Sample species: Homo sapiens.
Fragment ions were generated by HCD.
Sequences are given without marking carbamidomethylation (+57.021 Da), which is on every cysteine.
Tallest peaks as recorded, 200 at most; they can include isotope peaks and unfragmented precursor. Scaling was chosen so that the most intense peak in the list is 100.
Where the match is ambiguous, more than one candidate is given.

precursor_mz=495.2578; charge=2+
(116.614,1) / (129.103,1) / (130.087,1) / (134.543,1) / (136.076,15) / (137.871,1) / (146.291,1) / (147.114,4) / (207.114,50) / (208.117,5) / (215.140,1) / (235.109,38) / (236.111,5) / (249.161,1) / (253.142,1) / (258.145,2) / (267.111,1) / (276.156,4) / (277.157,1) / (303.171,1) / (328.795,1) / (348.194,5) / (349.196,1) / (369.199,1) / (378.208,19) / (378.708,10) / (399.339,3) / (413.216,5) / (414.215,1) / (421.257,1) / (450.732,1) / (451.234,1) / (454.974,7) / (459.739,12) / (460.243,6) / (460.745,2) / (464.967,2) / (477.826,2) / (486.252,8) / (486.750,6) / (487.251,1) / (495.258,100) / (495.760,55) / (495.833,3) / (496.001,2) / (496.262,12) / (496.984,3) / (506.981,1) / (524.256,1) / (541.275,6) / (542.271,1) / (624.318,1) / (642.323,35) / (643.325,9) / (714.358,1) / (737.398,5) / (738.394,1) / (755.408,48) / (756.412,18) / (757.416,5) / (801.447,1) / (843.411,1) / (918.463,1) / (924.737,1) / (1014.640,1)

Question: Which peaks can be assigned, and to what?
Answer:
| m/z | ion |
|---|---|
| 147.11 | y1 +K |
| 276.16 | y2 +E |
| 413.22 | y3 +H |
| 541.28 | y4 +Q |
| 642.32 | y5 +T |
| 755.41 | y6 +L |
| 378.21 | y6(2+) |
| 459.74 | y7(2+) +Y |
| 235.11 | b2 +AY |
| 348.19 | b3 +L |
| 714.36 | b6 +TQH |
| 843.41 | b7 +E |
| 129.10 | y1-18 |
| 130.09 | y1-17 |
| 258.15 | y2-18 |
| 624.32 | y5-18 |
| 737.40 | y6-18 |
| 369.20 | y6-18(2+) |
| 450.73 | y7-18(2+) |
| 207.11 | a2 |
| 486.25 | parent-18(2+) |
| 495.26 | parent(2+) |
| 215.14 | LT internal |
| 249.16 | YL-28 internal |
| 267.11 | HE internal |
| 277.16 | YL internal |
| 136.08 | imm. Y |
| 208.12 | a2 M+1 |
| 236.11 | b2 M+1 |
| 349.20 | b3 M+1 |
| 378.71 | y6(2+) M+1 |
| 451.23 | y7-18(2+) M+1 |
| 460.24 | y7(2+) M+1 |
| 460.75 | y7(2+) M+2 |
| 486.75 | parent-18(2+) M+1 |
| 487.25 | parent-18(2+) M+2 |
| 495.76 | parent(2+) M+1 |
| 496.26 | parent(2+) M+2 |
| 643.33 | y5 M+1 |
| 756.41 | y6 M+1 |
| 757.42 | y6 M+2 |

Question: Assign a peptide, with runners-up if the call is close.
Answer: AYLTQHEK
Estimated confidence: near certain
Alternatives: none

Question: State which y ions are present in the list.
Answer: y1, y2, y3, y4, y5, y6 and y7.